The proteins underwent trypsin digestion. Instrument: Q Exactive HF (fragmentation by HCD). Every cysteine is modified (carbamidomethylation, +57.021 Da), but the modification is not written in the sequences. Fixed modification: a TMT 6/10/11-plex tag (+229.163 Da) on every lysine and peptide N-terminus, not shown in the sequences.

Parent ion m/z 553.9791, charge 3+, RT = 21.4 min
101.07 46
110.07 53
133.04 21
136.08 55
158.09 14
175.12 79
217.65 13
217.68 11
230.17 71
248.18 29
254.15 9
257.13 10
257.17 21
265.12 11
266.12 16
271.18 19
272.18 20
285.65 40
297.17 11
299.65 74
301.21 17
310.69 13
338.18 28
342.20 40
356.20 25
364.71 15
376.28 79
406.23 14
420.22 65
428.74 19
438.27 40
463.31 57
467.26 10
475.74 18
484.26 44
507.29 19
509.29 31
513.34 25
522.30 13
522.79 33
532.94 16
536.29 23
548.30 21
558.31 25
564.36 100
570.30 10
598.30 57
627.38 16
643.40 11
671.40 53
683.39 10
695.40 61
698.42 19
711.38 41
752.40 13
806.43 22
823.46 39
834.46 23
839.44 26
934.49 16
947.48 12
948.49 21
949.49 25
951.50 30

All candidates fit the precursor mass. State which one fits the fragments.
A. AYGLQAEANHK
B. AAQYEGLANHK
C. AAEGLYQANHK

C
Series b and y, matched ions: 6 for A, 6 for B and 9 for C.

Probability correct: 99%
Fragment assignments:
- y1, 376.28
- y2, 513.34
- y2^2, 257.17
- y3, 627.38
- y4, 698.42
- b1, 301.21
- b4, 558.31
- b5, 671.40
- b6, 834.46
- a5, 643.40
- precursor-NH3^3, 548.30
- imm(Q), 101.07
- imm(H), 110.07
- imm(Y), 136.08
- cleaved tag, 230.17
Apparently also in the isolation window: AHCIQQMTSK, 3+, precursor 554.64. Ions: b2 438.27, y2 463.31, y3 564.36, b3 598.30, y4 695.40, b4 711.38, y5 823.46, b5 839.44